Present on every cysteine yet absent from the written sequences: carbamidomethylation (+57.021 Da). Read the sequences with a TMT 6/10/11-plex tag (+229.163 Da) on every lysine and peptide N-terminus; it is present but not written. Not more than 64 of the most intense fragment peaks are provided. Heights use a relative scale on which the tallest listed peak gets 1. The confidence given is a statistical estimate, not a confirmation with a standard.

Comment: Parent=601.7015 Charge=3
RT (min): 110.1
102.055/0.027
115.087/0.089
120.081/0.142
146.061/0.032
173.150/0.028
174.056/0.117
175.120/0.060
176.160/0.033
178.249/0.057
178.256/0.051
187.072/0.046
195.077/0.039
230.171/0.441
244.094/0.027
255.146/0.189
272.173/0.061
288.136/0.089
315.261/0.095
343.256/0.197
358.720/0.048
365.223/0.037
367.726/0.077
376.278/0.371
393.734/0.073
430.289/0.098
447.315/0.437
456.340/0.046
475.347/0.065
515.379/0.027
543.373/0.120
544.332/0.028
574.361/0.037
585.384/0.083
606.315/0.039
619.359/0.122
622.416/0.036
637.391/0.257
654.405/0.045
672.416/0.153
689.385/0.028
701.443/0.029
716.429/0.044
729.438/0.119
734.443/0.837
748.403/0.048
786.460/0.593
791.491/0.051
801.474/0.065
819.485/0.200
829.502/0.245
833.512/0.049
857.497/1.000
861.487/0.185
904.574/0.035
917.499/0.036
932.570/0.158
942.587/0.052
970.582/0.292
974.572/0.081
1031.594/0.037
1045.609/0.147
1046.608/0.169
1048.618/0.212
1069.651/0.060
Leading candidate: LSLGEGAIVPW[Trp->Kynurenin]AK
Match probability: 85%
Could also be: nothing close
Mods: oxidation to kynurenine on W11
Elemental formula: C78[13C]8H141N17[15N]2O22
Calculated monoisotopic mass: 1802.0708 Da
Error: +6.6 ppm
Bond coverage: 11 of 12
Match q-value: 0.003
Organism: Desulfitobacterium hafniense
Residues whose order the peaks leave open: G4-E5
Fragment ions:
376.278  y1
447.315  y2
637.391  y3
734.443  y4
367.726  y4^2
833.512  y5
343.256  b1
430.289  b2
543.373  b3
729.438  b5
786.460  b6
857.497  b7
970.582  b8
1069.651  b9
716.429  y4-18
315.261  a1
515.379  a3
701.443  a5
829.502  a7
942.587  a8
187.072  int. GE
244.094  int. GEG
288.136  int. PW[Trp->Kynurenin]
102.055  immonium E
230.171  cleaved tag

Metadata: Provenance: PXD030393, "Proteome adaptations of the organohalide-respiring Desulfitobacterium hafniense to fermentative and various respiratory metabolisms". Species: Desulfitobacterium hafniense DCB-2. Experimental condition: strain: DCB-2; material: cells; extract: OFF-Gel peptide fraction; fraction: 07. Proteins were cut into peptides with trypsin. MS2 spectra: HCD, acquired on Orbitrap Fusion Lumos.